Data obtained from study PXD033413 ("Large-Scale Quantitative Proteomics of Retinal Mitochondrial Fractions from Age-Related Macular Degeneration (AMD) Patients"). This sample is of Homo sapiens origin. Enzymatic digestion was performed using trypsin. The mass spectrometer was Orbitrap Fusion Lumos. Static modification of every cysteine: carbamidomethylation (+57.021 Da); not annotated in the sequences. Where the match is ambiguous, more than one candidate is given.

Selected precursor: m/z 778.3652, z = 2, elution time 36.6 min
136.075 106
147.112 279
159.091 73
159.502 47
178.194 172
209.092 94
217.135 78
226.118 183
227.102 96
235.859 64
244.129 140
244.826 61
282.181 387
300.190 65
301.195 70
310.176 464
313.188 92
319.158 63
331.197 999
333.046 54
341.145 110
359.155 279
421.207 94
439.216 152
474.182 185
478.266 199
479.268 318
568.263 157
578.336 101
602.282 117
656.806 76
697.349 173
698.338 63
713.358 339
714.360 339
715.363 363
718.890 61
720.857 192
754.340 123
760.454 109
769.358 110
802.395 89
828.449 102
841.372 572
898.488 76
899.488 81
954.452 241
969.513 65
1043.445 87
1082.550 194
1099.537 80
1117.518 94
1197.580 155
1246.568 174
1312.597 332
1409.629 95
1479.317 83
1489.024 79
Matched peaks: y1 at 147.112, y2 at 310.176, y3 at 439.216, y4 at 568.263, y5 at 754.340, y6 at 841.372, y7 at 954.452, y8 at 1082.550, y9 at 1197.580, y10 at 1312.597, y10(2+) at 656.806, y11(2+) at 720.857, b2 at 244.129, b3 at 359.155, b4 at 474.182, b5 at 602.282, b6 at 715.363, b7 at 802.395, b9 at 1117.518, b10 at 1246.568, b11 at 1409.629, y3-18 at 421.207, b2-18 at 226.118, b2-17 at 227.102, b3-18 at 341.145, b6-18 at 697.349, b6-17 at 698.338, parent-18(2+) at 769.358, immonium Y at 136.075, immonium W at 159.091
Peptide call: DKDDKISWEEYK (99%)
Modifications: none
Chemical formula: C69H102N16O25
Calculated mass: 1554.7202 Da
Precursor mass error: -2.8 ppm
Matched intensity: 56%
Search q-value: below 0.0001
Protein's organism: Homo sapiens
Observed mass: 1554.716 Da
Residues whose order the peaks leave open: none